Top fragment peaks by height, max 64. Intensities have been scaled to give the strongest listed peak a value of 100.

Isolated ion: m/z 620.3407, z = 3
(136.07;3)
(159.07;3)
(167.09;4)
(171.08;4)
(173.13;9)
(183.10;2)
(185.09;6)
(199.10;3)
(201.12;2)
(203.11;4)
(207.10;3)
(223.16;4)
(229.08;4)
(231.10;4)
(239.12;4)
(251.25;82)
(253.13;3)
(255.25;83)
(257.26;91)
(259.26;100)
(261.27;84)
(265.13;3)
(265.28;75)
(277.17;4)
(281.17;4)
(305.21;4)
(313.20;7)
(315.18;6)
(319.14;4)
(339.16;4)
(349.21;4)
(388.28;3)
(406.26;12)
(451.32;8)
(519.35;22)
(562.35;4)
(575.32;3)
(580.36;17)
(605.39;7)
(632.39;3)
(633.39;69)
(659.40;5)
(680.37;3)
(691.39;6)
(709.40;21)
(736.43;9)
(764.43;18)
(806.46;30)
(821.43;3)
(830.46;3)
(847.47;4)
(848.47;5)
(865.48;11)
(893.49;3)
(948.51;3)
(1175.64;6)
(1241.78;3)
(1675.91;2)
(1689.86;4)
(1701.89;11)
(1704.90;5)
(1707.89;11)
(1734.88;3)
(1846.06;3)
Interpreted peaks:
633.39,b3
806.46,y4
519.35,b2
709.40,y3
764.43,b4
580.36,y2
406.26,b1
865.48,b5
736.43,a4
451.32,y1
605.39,a3
691.39,y3-H2O
562.35,y2-H2O
847.47,b5-H2O
305.21,whole tag
948.51,b6-H2O
893.49,y5
Possible sequences:
- [+304.2071]-TLNMTTSPEEK[+304.2071] (prob. 99%)
PTMs: a TMTpro tag on the N-terminus and a TMTpro tag on K11
Formula: C67[13C]14H137N15[15N]4O27S
Calculated monoisotopic mass: 1858.0003 Da
Precursor error: -0.0 ppm
Cleavages seen: 10 of 10
Observed mass: 1858.000 Da
Residues the ladder does not order: none

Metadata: The material is from Cricetulus griseus. Recorded for this sample: run type: fraction series; strain: CHO-K1 GS; material: cells; extract: tryptic peptides, high pH reversed-phase fraction; fraction: fraction 2. The sample was digested using trypsin. MS/MS acquired on timsTOF Pro.